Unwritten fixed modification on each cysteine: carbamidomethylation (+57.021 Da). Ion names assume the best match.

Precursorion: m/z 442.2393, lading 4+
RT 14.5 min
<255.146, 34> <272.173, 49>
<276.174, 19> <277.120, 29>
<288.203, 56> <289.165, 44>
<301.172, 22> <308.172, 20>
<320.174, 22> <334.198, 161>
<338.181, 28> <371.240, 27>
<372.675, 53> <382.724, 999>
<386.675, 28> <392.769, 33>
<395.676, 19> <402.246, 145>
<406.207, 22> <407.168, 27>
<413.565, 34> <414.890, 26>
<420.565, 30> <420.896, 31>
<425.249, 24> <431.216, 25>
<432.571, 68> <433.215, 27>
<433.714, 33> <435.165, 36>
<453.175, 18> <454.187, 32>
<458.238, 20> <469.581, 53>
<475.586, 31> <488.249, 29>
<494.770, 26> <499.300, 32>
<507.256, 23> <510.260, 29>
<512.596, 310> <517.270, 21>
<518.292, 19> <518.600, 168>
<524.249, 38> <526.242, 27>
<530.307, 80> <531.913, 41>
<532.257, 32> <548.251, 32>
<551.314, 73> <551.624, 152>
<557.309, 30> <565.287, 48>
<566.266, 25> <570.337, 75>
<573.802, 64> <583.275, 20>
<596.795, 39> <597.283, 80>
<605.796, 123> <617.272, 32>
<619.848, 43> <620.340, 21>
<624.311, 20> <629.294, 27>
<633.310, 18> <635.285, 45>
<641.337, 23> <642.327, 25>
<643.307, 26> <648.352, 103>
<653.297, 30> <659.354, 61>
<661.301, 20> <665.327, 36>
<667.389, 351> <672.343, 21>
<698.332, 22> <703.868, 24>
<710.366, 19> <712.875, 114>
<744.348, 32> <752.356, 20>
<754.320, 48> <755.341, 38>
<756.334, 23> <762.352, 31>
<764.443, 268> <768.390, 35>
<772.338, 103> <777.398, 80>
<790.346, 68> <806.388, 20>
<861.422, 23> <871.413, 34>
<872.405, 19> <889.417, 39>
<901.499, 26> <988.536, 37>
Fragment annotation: 382.724 [y7++], 667.389 [y6], 764.443 [y7], 518.600 [y14+++], 334.198 [y6++], 551.624 [y15+++], 712.875 [y13++], 648.352 [y12++], 777.398 [y14++], 570.337 [y5], 551.314 [y10++], 432.571 [y12+++], 272.173 [y2], 619.848 [y11++], 988.536 [y9], 665.327 [b6], 768.390 [y14-H2O++], 255.146 [y2-NH3], 413.565 [y11+++], 499.300 [y4], 475.586 [y13+++], 510.260 [b5-H2O], 338.181 [int. HLS], 371.240 [y3], 494.770 [y9++], 901.499 [y8], 703.868 [y13-H2O++], 301.172 [y8+++], 320.174 [int. HLS-H2O], 308.172 [int. GHL], 453.175 [int. EEGH]
ID: LVEEGHLSHPPAQVPR, 99%
Modified residues: none
Molecular formula: C78H124N24O23
Mass error: +0.6 ppm
Matched intensity: 53%
Source protein: Lipoprotein (MXAN_6225, Q1CZ17)
Location: 226-241
Taxon: Myxococcus xanthus
Observed mass: 1764.928 Da

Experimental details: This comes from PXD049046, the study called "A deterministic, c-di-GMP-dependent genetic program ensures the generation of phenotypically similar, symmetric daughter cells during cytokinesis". Organism: Myxococcus xanthus. Experimental condition: material: cells; treatment: biotin 100 µM and cephalexin 35 µg/ml; time: 4 h; medium: 1% CTT liquid medium; extract: streptavidin enrichment of biotinylated proteins, on-bead tryptic digest. For digestion, trypsin was used. The mass spectrometer used was Orbitrap Exploris 480, with HCD as the fragmentation method.